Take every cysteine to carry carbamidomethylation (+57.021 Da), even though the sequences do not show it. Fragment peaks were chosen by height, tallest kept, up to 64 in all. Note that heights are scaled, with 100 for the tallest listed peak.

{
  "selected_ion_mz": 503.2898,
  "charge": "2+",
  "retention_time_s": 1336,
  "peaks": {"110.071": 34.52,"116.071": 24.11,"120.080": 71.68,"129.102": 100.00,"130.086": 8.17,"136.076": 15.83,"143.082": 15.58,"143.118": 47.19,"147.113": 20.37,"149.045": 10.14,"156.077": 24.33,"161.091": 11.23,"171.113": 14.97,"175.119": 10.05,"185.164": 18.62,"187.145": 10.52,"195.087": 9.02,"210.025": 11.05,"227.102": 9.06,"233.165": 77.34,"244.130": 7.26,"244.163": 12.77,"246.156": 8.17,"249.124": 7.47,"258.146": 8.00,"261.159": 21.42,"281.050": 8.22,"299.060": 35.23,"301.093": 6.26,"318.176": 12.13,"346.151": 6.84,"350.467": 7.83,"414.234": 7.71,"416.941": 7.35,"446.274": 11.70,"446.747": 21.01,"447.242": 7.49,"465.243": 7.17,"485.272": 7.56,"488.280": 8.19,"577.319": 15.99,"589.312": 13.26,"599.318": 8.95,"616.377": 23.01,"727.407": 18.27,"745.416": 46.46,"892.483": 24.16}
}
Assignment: LFEGLKGNK, 99%
Mods: none | Formula: C46H76N12O13 | Error: -0.4 ppm | Bonds covered: 7 of 8 | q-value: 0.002 | Measured neutral mass: 1004.565 Da | Residues the ladder does not order: G4-L5
Interpreted peaks:
129.102  y1-H2O
233.165  a2
120.080  imm(F)
745.416  b7
892.483  y8
616.377  y6
261.159  b2
446.747  y8++
147.113  y1
727.407  b7-H2O
318.176  y3
446.274  y4
130.086  y1-NH3
244.130  y2-NH3

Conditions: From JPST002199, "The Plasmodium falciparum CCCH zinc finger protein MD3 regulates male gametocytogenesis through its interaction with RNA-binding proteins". Recorded for this sample: organism: Plasmodium falciparum. Digestion enzyme: trypsin. Fragmentation was done with HCD.